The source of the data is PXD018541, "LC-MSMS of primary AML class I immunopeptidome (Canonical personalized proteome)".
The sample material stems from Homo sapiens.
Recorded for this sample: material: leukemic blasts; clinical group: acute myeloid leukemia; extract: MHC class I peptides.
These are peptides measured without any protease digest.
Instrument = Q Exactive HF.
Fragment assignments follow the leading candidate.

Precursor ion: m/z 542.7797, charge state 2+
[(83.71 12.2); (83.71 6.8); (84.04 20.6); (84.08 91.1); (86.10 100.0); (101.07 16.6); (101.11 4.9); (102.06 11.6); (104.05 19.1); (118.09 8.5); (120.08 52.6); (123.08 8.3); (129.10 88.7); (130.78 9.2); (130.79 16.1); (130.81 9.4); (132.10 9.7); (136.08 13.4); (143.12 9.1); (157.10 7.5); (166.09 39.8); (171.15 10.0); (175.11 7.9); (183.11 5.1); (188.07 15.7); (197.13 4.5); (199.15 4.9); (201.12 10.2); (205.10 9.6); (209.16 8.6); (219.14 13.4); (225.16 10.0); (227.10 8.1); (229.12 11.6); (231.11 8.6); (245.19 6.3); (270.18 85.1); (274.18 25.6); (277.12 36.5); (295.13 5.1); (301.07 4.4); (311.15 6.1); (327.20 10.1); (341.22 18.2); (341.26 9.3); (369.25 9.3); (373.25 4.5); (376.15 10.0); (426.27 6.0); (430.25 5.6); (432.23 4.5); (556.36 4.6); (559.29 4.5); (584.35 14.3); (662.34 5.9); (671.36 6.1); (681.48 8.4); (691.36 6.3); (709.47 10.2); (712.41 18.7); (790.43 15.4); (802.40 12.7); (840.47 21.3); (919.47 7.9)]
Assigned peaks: 166.09 (y1+) | 295.13 (y2+) | 691.36 (b6+) | 790.43 (b7+) | 919.47 (b8+) | 277.12 (y2-H2O+) | 101.11 (a1+) | 84.04 (imm E-H2O) | 84.08 (imm K-NH3) | 102.06 (imm E) | 104.05 (imm M) | 120.08 (imm F)
Best hit: KTMKAMVEF, probability 90%
PTMs: none
Calculated monoisotopic mass: 1083.5457 Da
Bond coverage: 3 of 8
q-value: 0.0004
Protein's organism: Homo sapiens
Neutral mass: 1083.545 Da
Order not shown by the fragments: K1-M6